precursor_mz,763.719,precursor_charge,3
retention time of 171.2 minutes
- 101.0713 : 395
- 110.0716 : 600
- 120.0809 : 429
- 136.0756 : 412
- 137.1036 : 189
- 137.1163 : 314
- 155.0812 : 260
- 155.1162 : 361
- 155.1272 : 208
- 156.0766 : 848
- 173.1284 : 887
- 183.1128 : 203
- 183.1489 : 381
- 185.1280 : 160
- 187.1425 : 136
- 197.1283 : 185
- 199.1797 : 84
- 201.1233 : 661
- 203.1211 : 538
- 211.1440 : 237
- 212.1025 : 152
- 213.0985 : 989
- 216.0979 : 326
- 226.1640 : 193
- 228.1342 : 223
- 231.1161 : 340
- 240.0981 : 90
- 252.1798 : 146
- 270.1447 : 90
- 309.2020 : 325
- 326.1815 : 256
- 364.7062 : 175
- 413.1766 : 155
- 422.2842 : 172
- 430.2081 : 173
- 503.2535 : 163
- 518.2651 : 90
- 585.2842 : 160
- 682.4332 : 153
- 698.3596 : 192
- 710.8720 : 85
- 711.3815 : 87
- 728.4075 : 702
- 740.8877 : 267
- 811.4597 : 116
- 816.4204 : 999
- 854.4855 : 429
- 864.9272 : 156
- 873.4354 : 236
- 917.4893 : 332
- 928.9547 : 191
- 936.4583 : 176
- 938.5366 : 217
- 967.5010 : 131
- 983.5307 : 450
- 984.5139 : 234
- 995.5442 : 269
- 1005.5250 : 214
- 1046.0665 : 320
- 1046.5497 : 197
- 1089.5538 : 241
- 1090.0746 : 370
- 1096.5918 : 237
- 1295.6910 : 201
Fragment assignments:
y1 +H	156.0766
y2 +G	213.0985
y3 +I	326.1815
y5 +C(cam)V	585.2842
y6 +L	698.3596
y7 +I	811.4597
y9 +GH	1005.5250
y13^2	710.8720
y15^2 +PN	816.4204
y16^2 +N	873.4354
b2 +IS	201.1233
y16-NH3^2	864.9272
y17-NH3^2	928.9547
b2-H2O	183.1128
b3-H2O	270.1447
a2	173.1284
int. NPNS	413.1766
imm Q	101.0713
imm H	110.0716
Plausible peptides:
#1 ISSQQNPNSNTLGHILC(cam)VIGH (99%)
Elemental formula: C96H157N31O32S; Calculated mass: 2288.1332 Da; Bond coverage: 11 of 20; Protein match: Condensin-2 complex subunit D3 (NCAPD3, P42695); Location: 744-764; Protein's organism: Homo sapiens; Neutral mass: 2288.135 Da; Order not shown by the fragments: I1-S2, S3-Q5, P7-N8, S9-L12, G13-H14, C17-V18

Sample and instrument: This sample is of Homo sapiens origin. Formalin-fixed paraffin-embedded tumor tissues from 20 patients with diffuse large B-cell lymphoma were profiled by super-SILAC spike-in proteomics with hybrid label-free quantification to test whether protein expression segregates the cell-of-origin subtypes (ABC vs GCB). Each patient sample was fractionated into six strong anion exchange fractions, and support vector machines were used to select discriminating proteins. The sample: material: formalin-fixed paraffin-embedded tumor tissue; clinical group: diffuse large B-cell lymphoma; mixed: patient tumor and super-SILAC cell line standard; extract: tryptic peptides, strong anion exchange fractionation. Fragmentation = HCD.